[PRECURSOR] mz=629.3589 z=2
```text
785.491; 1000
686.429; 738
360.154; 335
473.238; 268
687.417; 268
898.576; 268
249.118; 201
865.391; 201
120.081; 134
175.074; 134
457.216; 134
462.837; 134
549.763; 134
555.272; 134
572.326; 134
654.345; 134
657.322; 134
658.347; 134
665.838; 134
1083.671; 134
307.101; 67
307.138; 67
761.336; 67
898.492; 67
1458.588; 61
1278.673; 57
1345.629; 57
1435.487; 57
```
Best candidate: SSGQIVGLEVLR
How sure: good
Share of listed intensity explained: 56%; Bond coverage: 4 of 11; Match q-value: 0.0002
Identified fragments:
m/z 686.429: y6
m/z 785.491: y7
m/z 898.576: y8
m/z 1083.671: y10
m/z 175.074: b2
m/z 360.154: b4
m/z 473.238: b5
m/z 555.272: b6-NH3

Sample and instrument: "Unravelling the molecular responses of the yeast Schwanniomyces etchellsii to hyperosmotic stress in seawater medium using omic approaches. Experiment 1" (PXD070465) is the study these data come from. Schwanniomyces etchellsii was grown in freshwater-based (YPD) or seawater-based (SW-YPD) medium and sampled at different growth stages. Proteomes were compared to find molecular features behind its halotolerance. The sample: organism: Schwanniomyces etchellsii; strain: CECT 11406; material: yeast cells. The proteins underwent trypsin digestion. Mass spectrometer used: TripleTOF 6600+.